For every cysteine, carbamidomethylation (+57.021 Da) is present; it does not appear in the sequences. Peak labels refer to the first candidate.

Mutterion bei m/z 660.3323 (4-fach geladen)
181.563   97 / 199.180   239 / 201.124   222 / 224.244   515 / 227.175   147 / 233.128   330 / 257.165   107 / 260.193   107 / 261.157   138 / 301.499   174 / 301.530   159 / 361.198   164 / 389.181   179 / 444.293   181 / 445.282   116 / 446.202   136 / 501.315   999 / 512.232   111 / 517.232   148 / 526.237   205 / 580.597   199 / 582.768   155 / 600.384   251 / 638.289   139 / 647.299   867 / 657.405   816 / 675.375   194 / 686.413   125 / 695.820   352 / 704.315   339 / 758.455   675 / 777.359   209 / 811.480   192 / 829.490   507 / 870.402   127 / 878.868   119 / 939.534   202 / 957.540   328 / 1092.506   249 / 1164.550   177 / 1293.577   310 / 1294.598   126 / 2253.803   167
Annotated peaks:
m/z 444.293: y4
m/z 501.315: y5
m/z 600.384: y6
m/z 657.405: y7
m/z 758.455: y8
m/z 829.490: y9
m/z 957.540: y11
m/z 704.315: b6
m/z 526.237: b9^2
m/z 1164.550: b10
m/z 582.768: b10^2
m/z 1293.577: b11
m/z 647.299: b11^2
m/z 695.820: b12^2
m/z 777.359: b13^2
m/z 257.165: y2-NH3
m/z 811.480: y9-H2O
m/z 939.534: y11-H2O
m/z 870.402: b8-H2O
m/z 517.232: b9-H2O^2
m/z 638.289: b11-H2O^2
m/z 201.124: a2
m/z 389.181: int(PYQ)
m/z 446.202: int(PYQG)
Potential peptides:
1. VESHNHPSYIEPYQGAATGVGGIVR, 99%
Modifications: none; Formula: C116H176N34O37; Monoisotopic mass: 2637.2936 Da; Error: +2.5 ppm; Bond coverage: 13 of 24; Protein's organism: Streptomyces peucetius; Neutral mass: 2637.300 Da; Order not shown by the fragments: V1-H6, P7-Y9, G15-A16, G22-R25

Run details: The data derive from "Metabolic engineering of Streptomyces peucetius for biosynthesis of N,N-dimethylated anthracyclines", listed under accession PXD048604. The biological source of the sample is Streptomyces peucetius subsp. caesius. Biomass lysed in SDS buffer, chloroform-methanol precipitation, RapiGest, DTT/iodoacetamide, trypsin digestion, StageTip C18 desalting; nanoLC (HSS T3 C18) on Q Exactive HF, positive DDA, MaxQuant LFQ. For digestion, trypsin was used. Measured on Q Exactive HF (HCD).